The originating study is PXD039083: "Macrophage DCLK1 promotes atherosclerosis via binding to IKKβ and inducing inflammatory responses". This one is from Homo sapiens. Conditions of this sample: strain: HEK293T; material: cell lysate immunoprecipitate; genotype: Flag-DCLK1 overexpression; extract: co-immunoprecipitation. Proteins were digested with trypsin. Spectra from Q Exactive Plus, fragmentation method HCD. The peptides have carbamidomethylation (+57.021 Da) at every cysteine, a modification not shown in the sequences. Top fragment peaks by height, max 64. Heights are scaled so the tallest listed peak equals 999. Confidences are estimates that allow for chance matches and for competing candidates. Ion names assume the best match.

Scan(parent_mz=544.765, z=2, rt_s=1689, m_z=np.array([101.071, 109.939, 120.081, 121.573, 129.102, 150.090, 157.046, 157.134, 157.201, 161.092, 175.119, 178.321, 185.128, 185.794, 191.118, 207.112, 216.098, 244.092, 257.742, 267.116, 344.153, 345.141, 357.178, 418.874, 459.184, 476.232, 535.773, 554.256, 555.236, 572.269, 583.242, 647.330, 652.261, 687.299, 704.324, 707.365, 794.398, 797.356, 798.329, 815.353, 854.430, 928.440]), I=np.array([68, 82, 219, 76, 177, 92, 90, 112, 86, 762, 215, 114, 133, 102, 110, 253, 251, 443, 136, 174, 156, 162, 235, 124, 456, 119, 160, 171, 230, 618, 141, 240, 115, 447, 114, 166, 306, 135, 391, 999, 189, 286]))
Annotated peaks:
  161.092 y2 +AA
  216.098 b2 +SQ
  345.141 b3 +E
  459.184 b4 +N
  572.269 b5 +I
  687.299 b6 +D
  815.353 b7 +Q
  928.440 b8 +L
  554.256 b5-H2O
  798.329 b7-NH3
  157.134 internal LA-CO
  185.128 internal LA
  244.092 internal EN
  357.178 internal ENI
  101.071 imm(Q)
Candidates:
1. SQENIDQLAA | firm, 99%
Modifications: none | Elemental formula: C44H73N13O19 | Monoisotopic mass: 1087.5146 Da | Share of listed intensity explained: 57% | Bonds covered: 7 of 9 | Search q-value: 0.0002 | Protein: Histone PARylation factor 1 (HPF1, Q9NWY4) | Location: 337-346 | Taxon: Homo sapiens | Measured neutral mass: 1087.515 Da | Order taken from the database: S1-Q2